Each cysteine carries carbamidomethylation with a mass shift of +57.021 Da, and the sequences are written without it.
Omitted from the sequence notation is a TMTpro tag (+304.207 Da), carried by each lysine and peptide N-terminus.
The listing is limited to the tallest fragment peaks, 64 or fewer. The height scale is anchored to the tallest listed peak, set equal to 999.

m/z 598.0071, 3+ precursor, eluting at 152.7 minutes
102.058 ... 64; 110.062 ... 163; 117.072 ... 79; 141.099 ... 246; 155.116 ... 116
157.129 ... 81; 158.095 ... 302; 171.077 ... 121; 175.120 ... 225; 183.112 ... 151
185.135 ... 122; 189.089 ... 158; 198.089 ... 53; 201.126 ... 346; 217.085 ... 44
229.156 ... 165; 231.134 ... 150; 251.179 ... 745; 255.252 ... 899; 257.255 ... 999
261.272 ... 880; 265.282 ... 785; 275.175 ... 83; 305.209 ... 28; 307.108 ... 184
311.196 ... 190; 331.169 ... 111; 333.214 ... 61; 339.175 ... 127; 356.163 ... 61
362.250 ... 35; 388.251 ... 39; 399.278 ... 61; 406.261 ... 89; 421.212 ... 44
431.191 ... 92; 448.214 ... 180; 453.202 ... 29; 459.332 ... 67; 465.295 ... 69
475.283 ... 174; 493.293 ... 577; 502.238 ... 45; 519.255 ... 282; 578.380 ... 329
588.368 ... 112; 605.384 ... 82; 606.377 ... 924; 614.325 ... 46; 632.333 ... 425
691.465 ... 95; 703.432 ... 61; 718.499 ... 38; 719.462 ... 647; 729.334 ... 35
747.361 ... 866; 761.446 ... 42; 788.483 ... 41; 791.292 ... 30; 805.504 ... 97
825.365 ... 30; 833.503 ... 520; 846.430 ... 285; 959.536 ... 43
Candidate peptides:
  TSLLNLVDLAGSER [0.99]
Modified residues: only the fixed ones
Theoretical neutral mass: 1791.0063 Da
Bonds covered: 11 of 13
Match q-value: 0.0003
Interpreted peaks: 175.12: y1 +R, 448.21: y4 +GSE, 519.26: y5 +A, 632.33: y6 +L, 747.36: y7 +D, 846.43: y8 +V, 406.26: b1 +T, 493.29: b2 +S, 606.38: b3 +L, 719.46: b4 +L, 833.50: b5 +N, 431.19: y4-NH3, 614.33: y6-H2O, 475.28: b2-H2O, 588.37: b3-H2O, 465.30: a2, 578.38: a3, 691.47: a4, 805.50: a5

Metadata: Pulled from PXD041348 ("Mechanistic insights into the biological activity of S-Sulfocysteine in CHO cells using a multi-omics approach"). Taxonomy: Cricetulus griseus. Recorded for this sample: run type: fraction series; strain: CHO-K1 GS; material: cells; extract: tryptic peptides, high pH reversed-phase fraction; fraction: fraction 3. Cleaved with trypsin. Which instrument? timsTOF Pro.